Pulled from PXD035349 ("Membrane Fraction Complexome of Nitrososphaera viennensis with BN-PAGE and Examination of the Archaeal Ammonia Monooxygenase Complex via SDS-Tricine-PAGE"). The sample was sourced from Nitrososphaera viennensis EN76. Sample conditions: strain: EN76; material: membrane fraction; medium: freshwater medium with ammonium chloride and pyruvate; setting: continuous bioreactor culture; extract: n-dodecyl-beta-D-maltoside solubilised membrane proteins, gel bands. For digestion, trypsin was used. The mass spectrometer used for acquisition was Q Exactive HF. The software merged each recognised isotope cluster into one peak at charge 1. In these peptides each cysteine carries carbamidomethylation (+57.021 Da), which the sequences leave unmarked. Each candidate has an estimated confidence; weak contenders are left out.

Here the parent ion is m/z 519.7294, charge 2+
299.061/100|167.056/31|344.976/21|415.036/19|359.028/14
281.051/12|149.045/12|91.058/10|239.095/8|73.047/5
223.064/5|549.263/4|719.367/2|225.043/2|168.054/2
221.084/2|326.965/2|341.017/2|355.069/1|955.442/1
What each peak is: 549.26: y5, 719.37: y7 +GI
Likeliest peptide: DGM(+15.99)GIASSER
Conf.: uncertain, 60%
Alternative assignments: something unlisted (uncertain, 40%)
Neutral mass: 1037.444 Da